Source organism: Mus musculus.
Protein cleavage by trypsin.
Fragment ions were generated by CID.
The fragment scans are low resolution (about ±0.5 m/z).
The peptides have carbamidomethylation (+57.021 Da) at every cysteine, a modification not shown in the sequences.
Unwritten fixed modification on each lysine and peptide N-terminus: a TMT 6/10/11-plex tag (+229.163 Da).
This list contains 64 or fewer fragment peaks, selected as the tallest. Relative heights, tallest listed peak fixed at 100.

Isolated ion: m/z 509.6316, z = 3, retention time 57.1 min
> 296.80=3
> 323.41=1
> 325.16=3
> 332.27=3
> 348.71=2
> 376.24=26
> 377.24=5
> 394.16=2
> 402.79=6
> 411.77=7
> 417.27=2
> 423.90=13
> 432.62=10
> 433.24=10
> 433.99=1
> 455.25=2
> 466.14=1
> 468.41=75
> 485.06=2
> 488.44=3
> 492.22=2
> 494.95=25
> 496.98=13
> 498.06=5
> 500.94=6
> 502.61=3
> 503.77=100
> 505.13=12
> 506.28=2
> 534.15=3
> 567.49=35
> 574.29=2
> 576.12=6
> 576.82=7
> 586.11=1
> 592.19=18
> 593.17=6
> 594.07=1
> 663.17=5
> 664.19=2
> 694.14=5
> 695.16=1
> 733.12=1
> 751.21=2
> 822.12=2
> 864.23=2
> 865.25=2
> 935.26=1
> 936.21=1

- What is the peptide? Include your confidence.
  SLYASLASEK
ID confidence: 0.99

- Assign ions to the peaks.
  precursor-18^3 at 503.77, b7^2 at 468.41, b9-18^2 at 567.49, b5^2 or y1 at 376.24, y3 at 592.19, b6-18^2 or y6-17^2 at 423.90, y2 at 505.13, b6^2 at 433.24, y4 at 663.17, b8-18^2 at 502.61, b6 at 864.23, y2 M+1 at 506.28

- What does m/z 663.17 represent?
  m/z 663.17 = y4; the last 4 residues (ASEK), charge 1+.

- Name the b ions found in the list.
  b6 and b7.

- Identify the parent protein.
  Microtubule-associated protein 1B (Map1b, P14873), residues 1756 to 1765.

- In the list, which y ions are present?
  y2, y3 and y4.